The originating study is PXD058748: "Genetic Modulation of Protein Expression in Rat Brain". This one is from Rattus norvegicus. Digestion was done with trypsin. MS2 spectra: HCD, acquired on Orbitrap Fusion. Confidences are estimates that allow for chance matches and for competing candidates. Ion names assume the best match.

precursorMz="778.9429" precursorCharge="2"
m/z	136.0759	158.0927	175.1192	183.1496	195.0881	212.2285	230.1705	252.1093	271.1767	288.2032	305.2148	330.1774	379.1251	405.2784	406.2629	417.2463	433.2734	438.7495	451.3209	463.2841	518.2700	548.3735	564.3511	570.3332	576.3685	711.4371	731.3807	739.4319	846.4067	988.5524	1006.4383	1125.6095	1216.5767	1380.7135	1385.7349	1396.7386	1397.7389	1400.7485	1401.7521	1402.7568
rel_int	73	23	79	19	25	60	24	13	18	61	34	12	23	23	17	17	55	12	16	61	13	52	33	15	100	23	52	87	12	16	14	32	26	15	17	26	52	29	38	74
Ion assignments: y1-NH3 158.09 | y1 175.12 | y2-NH3 271.18 | y2 288.20 | intact tag 305.21 | a1 405.28 | y3 417.25 | b1 433.27 | b2 570.33
Sequence: [TMTpro]-QHSLLQEELR 99%
Mods: a TMTpro tag on the N-terminus
Elemental formula: C61[13C]7H114N18[15N]2O21
Theoretical neutral mass: 1555.8643 Da
Precursor error: +4.5 ppm
Intensity explained: 23%
Order not shown by the fragments: S3-E7
Likely also present: [TMTpro]-TGIYHGGEPLC[Carbamidomethyl]DNVNTQR (3+, m/z 779.06): b2 463.28 | y4 518.27 | b3 576.37 | y6 731.38 | b4 739.43 | y7 846.41 | y8 1006.44 | y10 1216.58